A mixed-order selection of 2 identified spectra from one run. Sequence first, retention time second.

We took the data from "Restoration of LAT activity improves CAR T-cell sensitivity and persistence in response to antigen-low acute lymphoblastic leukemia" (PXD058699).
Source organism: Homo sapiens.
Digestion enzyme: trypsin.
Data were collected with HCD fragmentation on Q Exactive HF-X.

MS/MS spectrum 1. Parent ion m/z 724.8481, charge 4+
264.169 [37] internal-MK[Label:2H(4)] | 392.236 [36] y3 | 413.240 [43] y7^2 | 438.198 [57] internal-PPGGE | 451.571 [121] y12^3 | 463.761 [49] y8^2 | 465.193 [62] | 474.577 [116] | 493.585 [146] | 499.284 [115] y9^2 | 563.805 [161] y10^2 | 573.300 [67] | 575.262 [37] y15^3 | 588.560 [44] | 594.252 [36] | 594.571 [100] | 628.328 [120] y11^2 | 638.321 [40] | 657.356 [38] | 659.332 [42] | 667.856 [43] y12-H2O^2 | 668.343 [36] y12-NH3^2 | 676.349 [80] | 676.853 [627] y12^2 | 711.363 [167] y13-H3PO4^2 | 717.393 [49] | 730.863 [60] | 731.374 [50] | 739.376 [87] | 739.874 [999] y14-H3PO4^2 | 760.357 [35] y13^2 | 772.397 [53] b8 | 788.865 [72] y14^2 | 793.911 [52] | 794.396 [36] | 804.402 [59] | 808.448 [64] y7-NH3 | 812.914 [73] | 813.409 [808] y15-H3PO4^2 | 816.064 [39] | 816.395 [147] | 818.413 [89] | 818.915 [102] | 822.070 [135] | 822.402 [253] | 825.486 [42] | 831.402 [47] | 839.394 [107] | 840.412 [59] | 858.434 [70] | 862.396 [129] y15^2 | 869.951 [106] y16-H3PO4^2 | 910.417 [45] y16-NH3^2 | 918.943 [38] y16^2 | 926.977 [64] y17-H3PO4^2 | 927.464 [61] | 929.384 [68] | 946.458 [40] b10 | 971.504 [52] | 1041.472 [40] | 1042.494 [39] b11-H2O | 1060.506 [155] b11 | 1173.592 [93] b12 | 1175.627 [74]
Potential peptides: {"AMK[Label:2H(4)]PPGGESSNLFGS[Phospho]PEEATPSSR[Label:13C(6)]PNR[Label:13C(6)]": "confident, 99%"}
RT: 60.6 min

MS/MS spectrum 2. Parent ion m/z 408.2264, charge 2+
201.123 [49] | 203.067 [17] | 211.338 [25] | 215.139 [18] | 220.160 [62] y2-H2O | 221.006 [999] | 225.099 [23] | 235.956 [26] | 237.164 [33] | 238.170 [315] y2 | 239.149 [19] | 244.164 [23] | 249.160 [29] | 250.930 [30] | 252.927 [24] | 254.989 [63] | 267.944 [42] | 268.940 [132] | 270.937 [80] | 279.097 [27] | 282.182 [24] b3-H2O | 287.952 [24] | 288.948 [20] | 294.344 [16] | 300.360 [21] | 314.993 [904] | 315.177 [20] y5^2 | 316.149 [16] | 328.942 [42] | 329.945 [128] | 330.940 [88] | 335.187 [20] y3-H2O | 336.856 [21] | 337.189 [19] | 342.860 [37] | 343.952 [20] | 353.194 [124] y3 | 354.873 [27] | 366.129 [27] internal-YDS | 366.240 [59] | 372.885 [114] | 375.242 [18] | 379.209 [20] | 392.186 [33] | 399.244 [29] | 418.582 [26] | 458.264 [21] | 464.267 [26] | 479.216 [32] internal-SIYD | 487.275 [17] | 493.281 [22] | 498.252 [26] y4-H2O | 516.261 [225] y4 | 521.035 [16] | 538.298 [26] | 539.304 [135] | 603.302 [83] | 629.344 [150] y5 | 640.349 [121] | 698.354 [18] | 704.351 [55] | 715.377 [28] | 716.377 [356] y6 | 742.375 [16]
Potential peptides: {"VSIYDSK[Label:2H(4)]": "confident, 99%"}
RT: 20.5 min